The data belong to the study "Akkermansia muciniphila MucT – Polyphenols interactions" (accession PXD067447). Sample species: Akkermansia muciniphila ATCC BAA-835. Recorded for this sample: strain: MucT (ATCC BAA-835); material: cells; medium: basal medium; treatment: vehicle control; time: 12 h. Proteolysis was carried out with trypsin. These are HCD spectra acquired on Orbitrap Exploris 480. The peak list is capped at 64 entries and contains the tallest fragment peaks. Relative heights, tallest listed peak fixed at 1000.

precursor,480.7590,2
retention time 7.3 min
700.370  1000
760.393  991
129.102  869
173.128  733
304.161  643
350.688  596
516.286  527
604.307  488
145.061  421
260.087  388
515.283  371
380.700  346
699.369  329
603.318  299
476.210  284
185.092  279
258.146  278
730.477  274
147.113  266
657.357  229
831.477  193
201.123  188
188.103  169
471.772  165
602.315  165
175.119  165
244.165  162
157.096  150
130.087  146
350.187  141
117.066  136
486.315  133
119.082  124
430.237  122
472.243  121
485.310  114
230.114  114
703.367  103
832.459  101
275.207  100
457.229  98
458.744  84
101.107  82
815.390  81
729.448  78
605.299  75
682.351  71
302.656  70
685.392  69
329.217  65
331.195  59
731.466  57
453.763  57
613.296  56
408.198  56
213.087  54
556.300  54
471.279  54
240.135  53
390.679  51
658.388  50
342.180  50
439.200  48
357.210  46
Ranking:
  TVGVKGDER: 99%
Modifications: none; Precursor mass error: -0.2 ppm
Peak labels:
ion	m/z
y7	760.393
a2	173.128
y2	304.161
y5	604.307
y7++	380.700
y4	476.210
b3	258.146
b7	657.357
b2	201.123
y1	175.119
y8++	430.237
precursor-NH3++	472.243
b5	485.310
y6	703.367
imm K	101.107
y5++	302.656
a4	329.217
b3-H2O	240.135
b4	357.210
Probable second peptide in the scan: SGDPSPSSPK, charge 2, m/z 479.73; its peaks: b2 145.061, y1 147.113, y2 244.165, b3 260.087, y3 331.195, y5 515.283, y6 602.315, y7 699.369